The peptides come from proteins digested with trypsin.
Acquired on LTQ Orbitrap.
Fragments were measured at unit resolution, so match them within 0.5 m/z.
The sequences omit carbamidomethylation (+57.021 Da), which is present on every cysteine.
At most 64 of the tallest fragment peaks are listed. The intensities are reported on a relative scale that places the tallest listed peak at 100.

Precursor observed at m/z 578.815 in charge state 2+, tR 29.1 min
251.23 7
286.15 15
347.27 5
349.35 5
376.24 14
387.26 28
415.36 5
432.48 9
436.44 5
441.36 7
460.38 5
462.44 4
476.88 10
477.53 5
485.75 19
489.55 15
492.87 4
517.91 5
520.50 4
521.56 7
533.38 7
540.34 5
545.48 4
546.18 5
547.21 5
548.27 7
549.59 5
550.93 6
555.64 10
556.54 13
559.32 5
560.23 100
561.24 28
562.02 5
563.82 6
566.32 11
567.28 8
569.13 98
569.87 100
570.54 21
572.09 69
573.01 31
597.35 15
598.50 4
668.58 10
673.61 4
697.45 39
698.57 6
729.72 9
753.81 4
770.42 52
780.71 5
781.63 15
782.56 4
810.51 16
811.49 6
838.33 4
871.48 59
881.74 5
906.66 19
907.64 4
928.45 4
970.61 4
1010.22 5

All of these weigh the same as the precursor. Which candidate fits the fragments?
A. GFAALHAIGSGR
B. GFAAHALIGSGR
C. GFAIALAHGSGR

A fits best.

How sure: very high
Ion assignments: 347.27 b4, 349.35 y7(2+), 376.24 y4, 432.48 y9-H2O(2+) or a5, 441.36 y9(2+), 460.38 b5, 476.88 y10(2+), 489.55 y5, 560.23 y6, 561.24 y6 13C, 569.87 precursor-H2O(2+), 597.35 b6, 598.50 b6 13C, 668.58 b7, 697.45 y7, 698.57 y7 13C, 781.63 b8, 782.56 b8 13C, 810.51 y8, 811.49 y8 13C